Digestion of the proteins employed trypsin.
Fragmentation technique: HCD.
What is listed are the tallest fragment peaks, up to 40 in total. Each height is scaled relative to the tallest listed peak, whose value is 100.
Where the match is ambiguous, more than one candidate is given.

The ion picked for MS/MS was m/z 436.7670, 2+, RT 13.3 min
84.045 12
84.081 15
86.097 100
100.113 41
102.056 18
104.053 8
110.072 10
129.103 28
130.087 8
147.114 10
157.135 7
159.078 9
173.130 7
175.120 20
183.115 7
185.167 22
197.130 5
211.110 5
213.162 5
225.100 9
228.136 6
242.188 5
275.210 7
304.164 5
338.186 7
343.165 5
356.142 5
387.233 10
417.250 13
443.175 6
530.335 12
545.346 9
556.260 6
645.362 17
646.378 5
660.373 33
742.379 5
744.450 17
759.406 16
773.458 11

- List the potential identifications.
  1) VLDELKR	90%

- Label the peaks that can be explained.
  84.045 immonium E-H2O, 84.081 immonium K-NH3, 86.097 immonium L/I, 102.056 immonium E, 175.120 y(1), 185.167 a(2), 213.162 b(2), 387.233 y(6)²⁺, 545.346 y(4), 660.373 y(5), 773.458 y(6)

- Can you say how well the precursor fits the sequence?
  The computed m/z is 436.7636; the error is therefore +7.7 ppm.

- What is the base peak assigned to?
  m/z 86.097, ion immonium L/I, the immonium ion of leucine or isoleucine.